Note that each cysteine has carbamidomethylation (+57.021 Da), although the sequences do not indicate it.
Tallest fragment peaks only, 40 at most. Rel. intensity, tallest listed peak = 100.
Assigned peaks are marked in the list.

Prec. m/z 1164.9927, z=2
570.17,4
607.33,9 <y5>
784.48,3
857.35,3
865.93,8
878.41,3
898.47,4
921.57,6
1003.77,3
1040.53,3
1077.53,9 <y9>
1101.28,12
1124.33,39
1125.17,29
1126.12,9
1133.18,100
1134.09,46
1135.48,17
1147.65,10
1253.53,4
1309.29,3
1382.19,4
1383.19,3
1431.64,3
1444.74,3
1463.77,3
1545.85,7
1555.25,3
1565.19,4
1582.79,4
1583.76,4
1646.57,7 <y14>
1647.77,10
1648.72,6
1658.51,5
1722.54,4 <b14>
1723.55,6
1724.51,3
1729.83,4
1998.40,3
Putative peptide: CVFEM[Oxidation]PNENDKLNDM[Oxidation]EPSK - tentative, 60%
Measured neutral mass: 2327.971 Da

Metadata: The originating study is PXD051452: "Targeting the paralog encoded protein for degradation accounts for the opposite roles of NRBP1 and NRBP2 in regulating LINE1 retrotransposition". Sampled organism(s): Homo sapiens. Sample conditions: strain: MCF-7; material: cells; extract: immunoprecipitate, in-gel trypsin digest. The protease used was trypsin. Fragment m/z values are accurate only to about 0.5.